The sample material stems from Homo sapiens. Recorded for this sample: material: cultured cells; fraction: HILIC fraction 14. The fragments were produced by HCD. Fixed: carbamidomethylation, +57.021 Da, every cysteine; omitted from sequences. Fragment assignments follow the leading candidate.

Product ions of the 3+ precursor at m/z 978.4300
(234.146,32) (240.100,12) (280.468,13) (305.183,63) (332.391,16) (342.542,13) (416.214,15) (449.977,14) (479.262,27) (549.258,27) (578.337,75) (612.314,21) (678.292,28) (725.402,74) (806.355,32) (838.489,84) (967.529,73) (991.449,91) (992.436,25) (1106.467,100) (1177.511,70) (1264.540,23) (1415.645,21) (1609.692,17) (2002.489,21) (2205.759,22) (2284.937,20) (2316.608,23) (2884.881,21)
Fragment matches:
234.146 y(2)
305.183 y(3)
416.214 y(4)-H2O
479.262 b(4)
549.258 y(5)
578.337 b(5)
678.292 y(6)
725.402 b(6)
806.355 y(7)
838.489 b(7)
967.529 b(8)
991.449 y(9)
1106.467 y(10)
1177.511 y(11)
1264.540 y(12)
Proposed sequence: ILDHVFIEQDDDNNSADGQQEDEASK isolated at M+1
How sure: 0.30
Could also be: ILDHVFIEQDDDN(+0.98)NSADGQQEDEASK 0.25; ILDHVFIEQ(+0.98)DDDNNSADGQQEDEASK 0.15; ILDHVFIEQDDDNN(+0.98)SADGQQEDEASK 0.15
Protein: Cohesin subunit SA-2 (STAG2, Q8N3U4) | Protein positions: 829-854 | Protein's organism: Homo sapiens